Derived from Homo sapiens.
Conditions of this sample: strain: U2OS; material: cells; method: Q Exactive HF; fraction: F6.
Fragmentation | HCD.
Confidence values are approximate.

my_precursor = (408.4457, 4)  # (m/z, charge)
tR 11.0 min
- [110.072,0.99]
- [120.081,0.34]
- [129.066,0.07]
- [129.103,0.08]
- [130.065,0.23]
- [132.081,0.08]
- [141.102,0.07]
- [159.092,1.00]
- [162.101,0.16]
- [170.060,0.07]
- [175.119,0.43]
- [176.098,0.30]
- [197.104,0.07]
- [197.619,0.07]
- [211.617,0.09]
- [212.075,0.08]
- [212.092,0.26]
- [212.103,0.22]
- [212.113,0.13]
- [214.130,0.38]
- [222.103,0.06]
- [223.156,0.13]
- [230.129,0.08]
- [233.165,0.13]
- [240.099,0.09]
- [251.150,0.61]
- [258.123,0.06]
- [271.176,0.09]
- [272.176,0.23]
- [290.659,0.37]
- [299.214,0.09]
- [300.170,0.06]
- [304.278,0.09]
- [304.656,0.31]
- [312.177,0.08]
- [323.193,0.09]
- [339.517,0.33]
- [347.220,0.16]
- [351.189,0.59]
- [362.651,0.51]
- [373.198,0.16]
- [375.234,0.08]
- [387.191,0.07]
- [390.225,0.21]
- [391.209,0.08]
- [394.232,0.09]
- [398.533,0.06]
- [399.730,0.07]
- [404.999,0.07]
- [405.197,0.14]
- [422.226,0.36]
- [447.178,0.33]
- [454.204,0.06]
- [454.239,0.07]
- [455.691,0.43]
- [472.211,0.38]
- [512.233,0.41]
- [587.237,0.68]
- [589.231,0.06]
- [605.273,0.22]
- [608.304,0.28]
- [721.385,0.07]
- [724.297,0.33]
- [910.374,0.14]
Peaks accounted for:
mz,ion
175.119,y1
312.177,y2
472.211,y3
587.237,y4
724.297,y5
362.651,y5(2+)
910.374,y6
455.691,y6(2+)
512.233,y7(2+)
605.273,y8(2+)
214.130,b2
351.189,b3
176.098,b3(2+)
422.226,b4
211.617,b4(2+)
608.304,b5
304.656,b5(2+)
721.385,b6
454.239,b7(2+)
387.191,b9(3+)
447.178,y6-NH3(2+)
197.104,b2-NH3
405.197,b4-NH3
323.193,a3
394.232,a4
230.129,int. AW-CO
258.123,int. AW
272.176,int. WI-CO
300.170,int. WI
110.072,imm. H
159.092,imm. W
Sequences that fit:
* GRHAWIWHDC[+57.0215]HR 0.99
Modified residues: carbamidomethylation on C10
Precursor error: +3.3 ppm
Explained intensity: 66%
Bond coverage: 10 of 11
Protein match: Lysyl oxidase homolog 2 (LOXL2, Q9Y4K0)
Protein positions: 616-627
Neutral mass: 1629.754 Da